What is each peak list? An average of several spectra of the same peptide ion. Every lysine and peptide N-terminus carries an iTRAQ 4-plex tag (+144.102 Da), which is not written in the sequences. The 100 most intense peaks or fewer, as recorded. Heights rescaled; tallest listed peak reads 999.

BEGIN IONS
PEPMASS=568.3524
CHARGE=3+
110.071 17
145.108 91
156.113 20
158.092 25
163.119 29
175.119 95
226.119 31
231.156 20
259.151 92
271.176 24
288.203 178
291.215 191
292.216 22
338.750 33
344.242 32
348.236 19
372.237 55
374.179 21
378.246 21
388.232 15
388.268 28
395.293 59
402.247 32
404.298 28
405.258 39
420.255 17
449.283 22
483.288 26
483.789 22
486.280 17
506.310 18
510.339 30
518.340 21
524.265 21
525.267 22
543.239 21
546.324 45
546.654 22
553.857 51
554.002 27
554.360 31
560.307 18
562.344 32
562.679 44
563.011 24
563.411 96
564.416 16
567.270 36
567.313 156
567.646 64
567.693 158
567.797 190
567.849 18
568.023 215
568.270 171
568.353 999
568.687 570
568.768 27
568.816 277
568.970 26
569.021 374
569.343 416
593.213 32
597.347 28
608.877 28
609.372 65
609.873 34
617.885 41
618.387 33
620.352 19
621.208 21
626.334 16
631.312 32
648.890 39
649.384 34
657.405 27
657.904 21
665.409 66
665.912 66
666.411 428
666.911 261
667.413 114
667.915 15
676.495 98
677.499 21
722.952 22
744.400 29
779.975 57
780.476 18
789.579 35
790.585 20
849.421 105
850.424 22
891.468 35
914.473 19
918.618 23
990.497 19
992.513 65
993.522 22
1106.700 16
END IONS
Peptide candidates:
  NIPQSTEILKK, probability 99%
Molecular formula: C68[13C]9H135N18[15N]3O21
Theoretical neutral mass: 1702.0354 Da
Matched intensity: 51%
Backbone bonds with an ion: 10 of 10
Fragment assignments: 291.215 y1 +K, 563.411 y2 +K, 676.495 y3 +L, 338.750 y3(2+), 789.579 y4 +I, 395.293 y4(2+), 918.618 y5 +E, 510.339 y6(2+) +T, 1106.700 y7 +S, 553.857 y7(2+), 617.885 y8(2+) +Q, 666.411 y9(2+) +P, 722.952 y10(2+) +I, 259.151 b1 +N, 372.237 b2 +I, 597.347 b4 +PQ, 914.473 b7 +STE, 608.877 y8-H2O(2+), 609.372 y8-NH3(2+), 657.405 y9-H2O(2+), 231.156 a1, 344.242 a2, 562.344 precursor-H2O(3+), 562.679 precursor-NH3(3+), 568.353 precursor(3+), 226.119 internal PQ, 543.239 internal PQSTE, 145.108 tag ion, 292.216 y1 isotope, 554.360 y7(2+) isotope, 563.011 precursor-NH3(3+) isotope, 564.416 y2 isotope, 568.687 precursor(3+) isotope, 609.873 y8-NH3(2+) isotope, 618.387 y8(2+) isotope, 657.904 y9-H2O(2+) isotope, 666.911 y9(2+) isotope, 667.413 y9(2+) 2nd isotope, 667.915 y9(2+) 3rd isotope, 677.499 y3 isotope, 790.585 y4 isotope

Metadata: The biological source of the sample is Plasmodium falciparum. Fragmentation used: HCD.